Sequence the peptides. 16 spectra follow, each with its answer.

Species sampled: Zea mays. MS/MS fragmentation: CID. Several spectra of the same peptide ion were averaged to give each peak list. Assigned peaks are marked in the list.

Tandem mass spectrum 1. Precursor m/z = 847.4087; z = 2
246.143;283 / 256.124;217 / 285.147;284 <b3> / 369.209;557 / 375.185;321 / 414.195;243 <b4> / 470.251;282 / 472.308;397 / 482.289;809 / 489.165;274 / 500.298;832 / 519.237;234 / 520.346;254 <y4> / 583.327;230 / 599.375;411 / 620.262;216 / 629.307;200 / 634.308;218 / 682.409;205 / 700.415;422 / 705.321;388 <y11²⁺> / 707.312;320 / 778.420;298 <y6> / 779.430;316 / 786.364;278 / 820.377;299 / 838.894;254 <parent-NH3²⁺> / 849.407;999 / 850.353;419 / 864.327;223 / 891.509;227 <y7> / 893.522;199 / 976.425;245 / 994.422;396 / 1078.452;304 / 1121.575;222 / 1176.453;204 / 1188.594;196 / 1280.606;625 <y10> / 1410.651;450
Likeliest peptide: NGIEC[+57.0215]NDLEELFIK (probable)

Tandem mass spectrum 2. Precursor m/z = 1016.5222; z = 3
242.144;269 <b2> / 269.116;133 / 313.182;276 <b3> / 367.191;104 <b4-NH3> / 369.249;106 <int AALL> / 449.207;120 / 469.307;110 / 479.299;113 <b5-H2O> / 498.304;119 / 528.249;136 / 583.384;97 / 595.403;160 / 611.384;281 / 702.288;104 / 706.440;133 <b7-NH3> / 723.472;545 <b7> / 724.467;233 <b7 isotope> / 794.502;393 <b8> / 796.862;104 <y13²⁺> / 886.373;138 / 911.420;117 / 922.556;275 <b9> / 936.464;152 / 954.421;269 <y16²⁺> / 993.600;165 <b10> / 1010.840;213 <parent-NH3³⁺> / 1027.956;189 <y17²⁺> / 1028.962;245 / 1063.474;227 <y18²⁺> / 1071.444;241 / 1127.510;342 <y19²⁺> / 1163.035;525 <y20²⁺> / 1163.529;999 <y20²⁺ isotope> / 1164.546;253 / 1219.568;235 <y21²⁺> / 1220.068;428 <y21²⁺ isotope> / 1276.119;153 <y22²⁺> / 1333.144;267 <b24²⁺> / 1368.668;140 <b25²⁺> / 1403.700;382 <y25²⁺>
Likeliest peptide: LQAALLLAQAFVSEQHPDTPFQQMAHR (probable)

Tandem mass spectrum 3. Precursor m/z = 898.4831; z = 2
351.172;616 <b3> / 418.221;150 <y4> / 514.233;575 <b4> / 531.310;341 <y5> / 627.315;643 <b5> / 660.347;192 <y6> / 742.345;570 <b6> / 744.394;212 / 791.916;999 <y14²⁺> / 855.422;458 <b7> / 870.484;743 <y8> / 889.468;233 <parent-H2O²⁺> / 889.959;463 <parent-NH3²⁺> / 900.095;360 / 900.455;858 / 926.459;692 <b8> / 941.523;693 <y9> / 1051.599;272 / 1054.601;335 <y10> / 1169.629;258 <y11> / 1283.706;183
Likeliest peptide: NVHYLDIAPLEIDVGK (confident)

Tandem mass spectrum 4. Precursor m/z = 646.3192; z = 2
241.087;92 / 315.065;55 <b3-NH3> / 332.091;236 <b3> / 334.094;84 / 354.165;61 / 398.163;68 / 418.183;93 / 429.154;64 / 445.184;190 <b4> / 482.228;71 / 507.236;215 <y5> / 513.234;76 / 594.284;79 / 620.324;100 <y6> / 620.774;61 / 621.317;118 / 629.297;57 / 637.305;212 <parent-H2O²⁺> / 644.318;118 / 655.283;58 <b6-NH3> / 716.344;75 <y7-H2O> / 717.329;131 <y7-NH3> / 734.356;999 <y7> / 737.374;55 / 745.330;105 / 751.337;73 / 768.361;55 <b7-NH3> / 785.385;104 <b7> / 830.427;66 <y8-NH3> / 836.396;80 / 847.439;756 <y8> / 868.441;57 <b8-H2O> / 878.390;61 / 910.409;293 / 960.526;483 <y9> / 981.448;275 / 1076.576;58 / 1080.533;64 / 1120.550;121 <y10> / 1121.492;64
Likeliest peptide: NGC[+57.0215]LINLTSDGK (confident)

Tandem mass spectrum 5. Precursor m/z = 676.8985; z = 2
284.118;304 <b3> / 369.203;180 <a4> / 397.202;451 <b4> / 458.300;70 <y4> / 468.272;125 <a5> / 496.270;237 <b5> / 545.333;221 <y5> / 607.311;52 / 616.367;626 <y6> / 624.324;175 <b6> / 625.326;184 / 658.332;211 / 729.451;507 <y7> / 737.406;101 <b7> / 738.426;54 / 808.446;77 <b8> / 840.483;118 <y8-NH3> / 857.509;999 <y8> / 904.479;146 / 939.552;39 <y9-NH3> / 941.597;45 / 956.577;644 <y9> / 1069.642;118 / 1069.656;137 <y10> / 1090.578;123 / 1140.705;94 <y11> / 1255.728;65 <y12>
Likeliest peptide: PDALVQIASLAVR (confident)

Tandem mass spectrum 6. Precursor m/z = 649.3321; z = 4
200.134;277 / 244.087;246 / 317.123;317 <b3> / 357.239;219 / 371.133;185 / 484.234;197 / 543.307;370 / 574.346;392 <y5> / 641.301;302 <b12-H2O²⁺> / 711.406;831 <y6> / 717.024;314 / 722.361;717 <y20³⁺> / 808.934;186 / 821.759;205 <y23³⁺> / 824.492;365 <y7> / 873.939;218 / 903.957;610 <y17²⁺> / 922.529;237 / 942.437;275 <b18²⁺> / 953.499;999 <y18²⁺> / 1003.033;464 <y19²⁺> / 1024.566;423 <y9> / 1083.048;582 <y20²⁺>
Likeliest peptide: MANLC[+57.0215]VVSSHTVN[+0.9840]GVAELHSNILK (probable)

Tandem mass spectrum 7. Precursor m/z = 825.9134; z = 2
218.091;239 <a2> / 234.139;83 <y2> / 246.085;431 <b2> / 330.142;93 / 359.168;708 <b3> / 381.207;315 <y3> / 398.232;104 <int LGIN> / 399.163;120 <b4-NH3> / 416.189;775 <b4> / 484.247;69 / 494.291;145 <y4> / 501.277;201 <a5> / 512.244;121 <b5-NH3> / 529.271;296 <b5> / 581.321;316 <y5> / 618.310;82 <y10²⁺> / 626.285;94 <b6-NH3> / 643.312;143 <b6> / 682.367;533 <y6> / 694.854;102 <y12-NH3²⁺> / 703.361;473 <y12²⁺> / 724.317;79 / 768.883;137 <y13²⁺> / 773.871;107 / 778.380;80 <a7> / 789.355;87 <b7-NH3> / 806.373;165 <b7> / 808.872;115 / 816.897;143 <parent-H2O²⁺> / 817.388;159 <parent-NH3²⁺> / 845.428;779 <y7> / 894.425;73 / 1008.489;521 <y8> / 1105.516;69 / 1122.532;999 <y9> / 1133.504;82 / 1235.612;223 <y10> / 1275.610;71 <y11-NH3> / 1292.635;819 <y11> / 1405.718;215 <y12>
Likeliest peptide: NMLGINYYTSIFSK (confident)
Source protein: 4-hydroxy-7-methoxy-3-oxo-3,4-dihydro-2H-1,4-benzoxazin-2-yl glucoside beta-D-glucosidase 2, chloroplastic (GLU2, Q41761)

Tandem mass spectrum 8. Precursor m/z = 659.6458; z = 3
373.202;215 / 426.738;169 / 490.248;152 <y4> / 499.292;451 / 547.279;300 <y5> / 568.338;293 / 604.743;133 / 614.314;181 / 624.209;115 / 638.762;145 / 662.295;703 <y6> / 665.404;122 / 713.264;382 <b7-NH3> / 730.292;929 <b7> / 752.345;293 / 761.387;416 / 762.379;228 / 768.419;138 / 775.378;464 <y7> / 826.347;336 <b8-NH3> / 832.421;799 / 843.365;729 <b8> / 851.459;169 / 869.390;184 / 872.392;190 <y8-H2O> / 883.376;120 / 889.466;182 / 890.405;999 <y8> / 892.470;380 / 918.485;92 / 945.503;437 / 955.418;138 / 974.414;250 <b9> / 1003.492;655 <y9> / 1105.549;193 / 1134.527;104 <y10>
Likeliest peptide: NQSDVDAIMLDIDGTQNK (probable)

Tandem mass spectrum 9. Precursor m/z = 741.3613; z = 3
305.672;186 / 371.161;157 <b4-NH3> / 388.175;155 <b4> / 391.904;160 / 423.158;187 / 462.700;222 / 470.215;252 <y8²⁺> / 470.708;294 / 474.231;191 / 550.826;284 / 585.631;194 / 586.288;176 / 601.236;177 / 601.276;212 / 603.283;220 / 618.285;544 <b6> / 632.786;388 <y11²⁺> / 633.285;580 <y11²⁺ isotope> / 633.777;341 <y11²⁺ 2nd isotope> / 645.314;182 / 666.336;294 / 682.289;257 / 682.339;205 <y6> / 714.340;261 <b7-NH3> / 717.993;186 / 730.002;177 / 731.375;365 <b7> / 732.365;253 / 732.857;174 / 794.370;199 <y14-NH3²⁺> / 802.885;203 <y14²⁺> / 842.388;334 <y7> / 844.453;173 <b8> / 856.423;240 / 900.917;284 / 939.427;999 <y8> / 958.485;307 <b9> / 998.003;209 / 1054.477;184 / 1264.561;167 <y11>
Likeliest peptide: NTTAMVIINPNNPC[+57.0215]GSVYTR (probable)

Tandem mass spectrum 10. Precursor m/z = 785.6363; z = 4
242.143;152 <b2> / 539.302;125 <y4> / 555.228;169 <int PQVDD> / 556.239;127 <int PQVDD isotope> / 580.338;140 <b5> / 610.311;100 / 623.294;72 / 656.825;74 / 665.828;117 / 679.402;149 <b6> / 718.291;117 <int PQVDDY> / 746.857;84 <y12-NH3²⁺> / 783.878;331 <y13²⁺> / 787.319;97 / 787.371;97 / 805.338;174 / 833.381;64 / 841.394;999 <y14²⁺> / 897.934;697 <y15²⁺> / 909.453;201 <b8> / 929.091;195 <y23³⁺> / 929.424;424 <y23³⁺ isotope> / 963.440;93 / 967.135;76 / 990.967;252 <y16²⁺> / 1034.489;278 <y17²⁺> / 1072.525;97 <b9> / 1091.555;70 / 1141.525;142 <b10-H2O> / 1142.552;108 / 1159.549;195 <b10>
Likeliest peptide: LQIPQVDDYSWLDGYQQSIDHVHNLR (probable)

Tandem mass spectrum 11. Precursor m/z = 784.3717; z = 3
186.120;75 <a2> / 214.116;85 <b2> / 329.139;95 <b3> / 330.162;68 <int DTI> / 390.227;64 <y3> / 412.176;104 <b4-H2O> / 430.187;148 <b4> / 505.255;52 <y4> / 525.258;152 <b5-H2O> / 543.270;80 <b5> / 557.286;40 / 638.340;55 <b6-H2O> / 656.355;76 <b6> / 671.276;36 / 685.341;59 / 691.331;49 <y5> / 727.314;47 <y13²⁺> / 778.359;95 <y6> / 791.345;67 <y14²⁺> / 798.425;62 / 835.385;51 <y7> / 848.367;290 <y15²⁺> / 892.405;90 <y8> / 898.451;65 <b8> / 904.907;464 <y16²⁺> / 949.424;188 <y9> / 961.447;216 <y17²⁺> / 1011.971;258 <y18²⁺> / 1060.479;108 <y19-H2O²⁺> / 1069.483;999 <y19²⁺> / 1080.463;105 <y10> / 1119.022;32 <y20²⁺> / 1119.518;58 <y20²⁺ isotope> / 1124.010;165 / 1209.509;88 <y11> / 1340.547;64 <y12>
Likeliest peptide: NVDTIINQLMEMGGGSWDKDK (confident)

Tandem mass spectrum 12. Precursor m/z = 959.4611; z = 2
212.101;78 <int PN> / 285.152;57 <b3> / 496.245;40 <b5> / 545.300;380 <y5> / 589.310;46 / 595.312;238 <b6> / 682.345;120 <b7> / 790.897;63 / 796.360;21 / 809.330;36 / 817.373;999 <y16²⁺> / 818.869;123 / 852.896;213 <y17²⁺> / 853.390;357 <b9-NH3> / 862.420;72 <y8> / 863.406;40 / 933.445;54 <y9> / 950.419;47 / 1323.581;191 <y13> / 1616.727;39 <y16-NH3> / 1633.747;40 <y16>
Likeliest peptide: NVAPNVSSTDATTDPSSVR (probable)

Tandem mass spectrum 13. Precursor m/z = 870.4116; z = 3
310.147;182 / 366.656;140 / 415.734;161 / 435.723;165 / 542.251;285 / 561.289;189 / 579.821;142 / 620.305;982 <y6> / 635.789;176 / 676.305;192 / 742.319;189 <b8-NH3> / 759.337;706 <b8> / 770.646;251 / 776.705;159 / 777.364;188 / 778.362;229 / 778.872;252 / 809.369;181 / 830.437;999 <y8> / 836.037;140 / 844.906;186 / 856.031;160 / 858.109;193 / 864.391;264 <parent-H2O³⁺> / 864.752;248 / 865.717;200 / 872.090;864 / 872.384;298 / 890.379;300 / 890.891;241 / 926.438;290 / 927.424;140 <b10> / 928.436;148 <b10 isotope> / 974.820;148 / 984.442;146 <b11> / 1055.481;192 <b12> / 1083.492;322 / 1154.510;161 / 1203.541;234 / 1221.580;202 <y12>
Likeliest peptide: M[+15.9949]QQGAGGLPAGAFGEGGNYPLPGSGFR (probable)

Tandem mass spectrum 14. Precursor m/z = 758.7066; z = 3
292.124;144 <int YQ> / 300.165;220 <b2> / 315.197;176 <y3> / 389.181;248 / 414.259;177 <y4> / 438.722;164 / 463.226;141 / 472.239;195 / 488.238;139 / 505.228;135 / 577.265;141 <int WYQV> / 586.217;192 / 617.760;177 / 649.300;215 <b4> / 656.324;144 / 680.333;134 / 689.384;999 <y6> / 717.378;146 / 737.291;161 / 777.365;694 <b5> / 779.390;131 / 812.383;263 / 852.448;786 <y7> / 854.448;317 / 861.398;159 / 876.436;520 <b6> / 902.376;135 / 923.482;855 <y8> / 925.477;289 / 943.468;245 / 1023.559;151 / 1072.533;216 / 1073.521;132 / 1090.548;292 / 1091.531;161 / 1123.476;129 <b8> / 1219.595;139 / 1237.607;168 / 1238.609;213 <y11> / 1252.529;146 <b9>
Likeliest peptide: LWWYQVC[+57.0215]SEVAYFQVAPK (confident)

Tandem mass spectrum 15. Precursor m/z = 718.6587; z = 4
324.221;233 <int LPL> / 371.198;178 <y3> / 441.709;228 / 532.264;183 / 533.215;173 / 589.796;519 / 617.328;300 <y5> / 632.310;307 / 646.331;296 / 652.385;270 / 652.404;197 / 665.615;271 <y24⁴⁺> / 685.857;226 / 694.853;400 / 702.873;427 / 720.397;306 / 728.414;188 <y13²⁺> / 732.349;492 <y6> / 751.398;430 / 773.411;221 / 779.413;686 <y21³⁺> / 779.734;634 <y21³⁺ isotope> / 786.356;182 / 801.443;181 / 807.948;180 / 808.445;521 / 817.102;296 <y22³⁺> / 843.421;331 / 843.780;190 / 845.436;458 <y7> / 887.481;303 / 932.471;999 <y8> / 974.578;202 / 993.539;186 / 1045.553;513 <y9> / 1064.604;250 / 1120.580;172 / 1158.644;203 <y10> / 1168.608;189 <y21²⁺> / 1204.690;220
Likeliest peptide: LVLPLPPHLSPHDPSILLSLDVFHSK (probable)

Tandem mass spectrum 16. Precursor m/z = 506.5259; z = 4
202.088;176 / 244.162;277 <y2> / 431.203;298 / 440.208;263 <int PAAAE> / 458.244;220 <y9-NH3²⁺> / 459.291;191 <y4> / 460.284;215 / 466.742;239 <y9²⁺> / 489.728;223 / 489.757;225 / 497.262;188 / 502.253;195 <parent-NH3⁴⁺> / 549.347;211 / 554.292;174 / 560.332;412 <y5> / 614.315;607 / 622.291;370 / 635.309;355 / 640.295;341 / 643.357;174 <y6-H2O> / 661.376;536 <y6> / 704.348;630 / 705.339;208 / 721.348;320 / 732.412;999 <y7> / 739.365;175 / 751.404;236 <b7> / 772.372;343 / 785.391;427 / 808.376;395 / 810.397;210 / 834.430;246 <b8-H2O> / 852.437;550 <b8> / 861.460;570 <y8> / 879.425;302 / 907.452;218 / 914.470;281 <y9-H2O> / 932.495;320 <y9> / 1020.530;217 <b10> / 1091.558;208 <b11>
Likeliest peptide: LVNLHSSTPAAAEATTSKPK (confident)